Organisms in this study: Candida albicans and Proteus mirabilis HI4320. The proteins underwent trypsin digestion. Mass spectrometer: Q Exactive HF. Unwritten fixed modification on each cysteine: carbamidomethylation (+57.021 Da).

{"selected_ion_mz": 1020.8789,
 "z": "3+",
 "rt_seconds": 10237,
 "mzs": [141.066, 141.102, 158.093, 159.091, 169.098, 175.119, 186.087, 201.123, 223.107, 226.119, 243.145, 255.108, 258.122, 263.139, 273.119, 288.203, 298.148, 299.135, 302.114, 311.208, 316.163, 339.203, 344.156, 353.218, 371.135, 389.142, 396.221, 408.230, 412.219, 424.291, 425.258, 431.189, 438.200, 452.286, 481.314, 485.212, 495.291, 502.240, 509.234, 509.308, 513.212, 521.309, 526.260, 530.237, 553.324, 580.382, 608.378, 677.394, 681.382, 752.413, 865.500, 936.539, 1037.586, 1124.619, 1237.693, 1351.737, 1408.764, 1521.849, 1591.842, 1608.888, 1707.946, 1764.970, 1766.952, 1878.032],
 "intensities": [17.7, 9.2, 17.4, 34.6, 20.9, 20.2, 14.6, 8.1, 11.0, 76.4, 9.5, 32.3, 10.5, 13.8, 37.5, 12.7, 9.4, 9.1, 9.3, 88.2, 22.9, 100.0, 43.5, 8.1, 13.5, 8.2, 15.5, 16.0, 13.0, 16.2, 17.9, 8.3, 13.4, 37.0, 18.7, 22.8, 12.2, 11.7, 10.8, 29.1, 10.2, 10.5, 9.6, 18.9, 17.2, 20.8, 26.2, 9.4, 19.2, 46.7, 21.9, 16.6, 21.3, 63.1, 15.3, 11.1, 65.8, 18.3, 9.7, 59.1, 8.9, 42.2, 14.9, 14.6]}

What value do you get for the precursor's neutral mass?
3059.615 Da; that is (m/z − 1.00728) times 3.

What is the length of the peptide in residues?
A total of 30 residues.

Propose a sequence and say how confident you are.
1) GTNAWDSIPAGIIGVSIGNISTAIAQQHLR (0.99)

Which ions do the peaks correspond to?
b2-H2O = 141.07 | internal PA-CO = 141.10 | y1-NH3 = 158.09 | imm(W) = 159.09 | internal PA = 169.10 | y1 = 175.12 | internal NA = 186.09 | internal SI = 201.12 | internal PAG = 226.12 | b3-H2O = 255.11 | internal AW = 258.12 | b3 = 273.12 | y2 = 288.20 | internal WD = 302.11 | a4 = 316.16 | internal IPAG = 339.20 | b4 = 344.16 | internal WDS-H2O = 371.14 | internal WDS = 389.14 | y3-NH3 = 408.23 | y3 = 425.26 | internal PAGII = 452.29 | a5 = 502.24 | internal PAGIIG = 509.31 | b5-NH3 = 513.21 | b5 = 530.24 | y4 = 553.32 | y5 = 681.38 | y6 = 752.41 | y7 = 865.50 | y8 = 936.54 | y9 = 1037.59 | y10 = 1124.62 | y11 = 1237.69 | y12 = 1351.74 | y13 = 1408.76 | y14 = 1521.85 | y15-NH3 = 1591.84 | y15 = 1608.89 | y16 = 1707.95 | y17 = 1764.97 | y18 = 1878.03

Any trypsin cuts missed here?
Zero missed sites.

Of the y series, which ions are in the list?
y1, y2, y3, y4, y5, y6, y7, y8, y9, y10, y11, y12, y13, y14, y15, y16, y17 and y18.

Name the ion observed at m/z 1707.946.
For m/z 1707.946, the assignment is y16: the last 16 residues (VSIGNISTAIAQQHLR), charge 1+.